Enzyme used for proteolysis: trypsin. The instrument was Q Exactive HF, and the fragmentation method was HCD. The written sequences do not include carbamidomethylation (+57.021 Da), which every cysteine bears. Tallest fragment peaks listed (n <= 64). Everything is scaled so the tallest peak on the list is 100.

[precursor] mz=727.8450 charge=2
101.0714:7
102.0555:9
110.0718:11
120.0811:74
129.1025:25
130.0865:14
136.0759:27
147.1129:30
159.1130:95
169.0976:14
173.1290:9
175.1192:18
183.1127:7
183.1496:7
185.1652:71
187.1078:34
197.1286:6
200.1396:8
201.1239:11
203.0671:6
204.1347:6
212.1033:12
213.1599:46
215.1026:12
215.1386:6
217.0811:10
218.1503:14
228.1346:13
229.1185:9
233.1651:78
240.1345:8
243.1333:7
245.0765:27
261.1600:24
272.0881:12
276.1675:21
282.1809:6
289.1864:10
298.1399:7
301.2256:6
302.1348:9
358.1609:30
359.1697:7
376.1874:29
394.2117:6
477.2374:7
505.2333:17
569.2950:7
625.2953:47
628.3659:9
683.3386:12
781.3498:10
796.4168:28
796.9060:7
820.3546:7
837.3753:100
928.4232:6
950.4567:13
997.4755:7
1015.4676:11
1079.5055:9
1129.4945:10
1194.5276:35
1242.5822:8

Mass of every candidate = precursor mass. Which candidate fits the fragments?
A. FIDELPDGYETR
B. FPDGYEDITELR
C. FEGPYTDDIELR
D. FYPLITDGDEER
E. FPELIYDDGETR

A fits best. Matched ions (b and y): 10 for A, 1 for B, 1 for C, 1 for D and 2 for E.

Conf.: 0.99
Peak assignments:
102.0555 → Imm-E
120.0811 → Imm-F
136.0759 → Imm-Y
175.1192 → y1
201.1239 → int ID-CO
215.1386 → int EL-CO
217.0811 → int DE-CO
229.1185 → int ID
233.1651 → a2
243.1333 → int EL
245.0765 → int DE
261.1600 → b2
276.1675 → y2
358.1609 → int IDE
376.1874 → b3
477.2374 → a4
505.2333 → b4
625.2953 → y5
820.3546 → y7-NH3
837.3753 → y7
950.4567 → y8
1079.5055 → y9
1194.5276 → y10